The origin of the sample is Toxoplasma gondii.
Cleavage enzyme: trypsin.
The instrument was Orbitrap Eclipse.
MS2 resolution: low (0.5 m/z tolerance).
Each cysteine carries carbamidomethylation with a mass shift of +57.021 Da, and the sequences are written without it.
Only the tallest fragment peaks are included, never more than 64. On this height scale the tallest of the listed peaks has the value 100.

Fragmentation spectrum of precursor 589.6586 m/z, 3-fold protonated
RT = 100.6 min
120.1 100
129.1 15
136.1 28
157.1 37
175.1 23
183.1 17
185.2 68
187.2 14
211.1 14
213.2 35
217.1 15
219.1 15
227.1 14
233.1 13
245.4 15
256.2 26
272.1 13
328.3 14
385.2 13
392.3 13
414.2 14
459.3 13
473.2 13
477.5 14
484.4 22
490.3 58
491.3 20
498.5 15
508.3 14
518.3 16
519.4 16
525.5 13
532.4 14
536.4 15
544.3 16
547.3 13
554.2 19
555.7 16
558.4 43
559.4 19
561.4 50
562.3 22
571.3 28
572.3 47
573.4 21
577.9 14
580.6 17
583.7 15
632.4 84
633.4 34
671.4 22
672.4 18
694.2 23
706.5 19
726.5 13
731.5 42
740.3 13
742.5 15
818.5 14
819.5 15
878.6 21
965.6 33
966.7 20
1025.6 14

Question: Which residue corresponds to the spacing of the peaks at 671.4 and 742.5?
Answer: The residue mass of alanine (A) is 71.0, which matches the gap of 71.1.

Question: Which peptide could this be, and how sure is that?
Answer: ALAVSSAAAFFVAAPFAR (high, 99%)

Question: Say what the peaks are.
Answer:
- immonium F, 120.1
- y6, 632.4
- b2, 185.2
- y4, 490.3
- y5, 561.4
- y7, 731.5
- a2 or y1-H2O, 157.1
- y6 M+1, 633.4
- b3, 256.2
- y1, 175.1
- y5 M+1, 562.3
- b8, 671.4
- y8, 878.6
- y4 M+1, 491.3
- y5-NH3, 544.3
- b9, 742.5
- y9, 1025.6

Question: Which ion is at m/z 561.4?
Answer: m/z 561.4 is due to y5, that is, the last 5 residues (APFAR), charge 1+.

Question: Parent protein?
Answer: Fatty acyl-CoA desaturase, putative (TGME49_238950, S8F4W5), residues 219 to 236.

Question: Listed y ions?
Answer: y1, y4, y5, y6, y7, y8 and y9.

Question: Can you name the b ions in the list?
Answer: b2, b3, b8 and b9.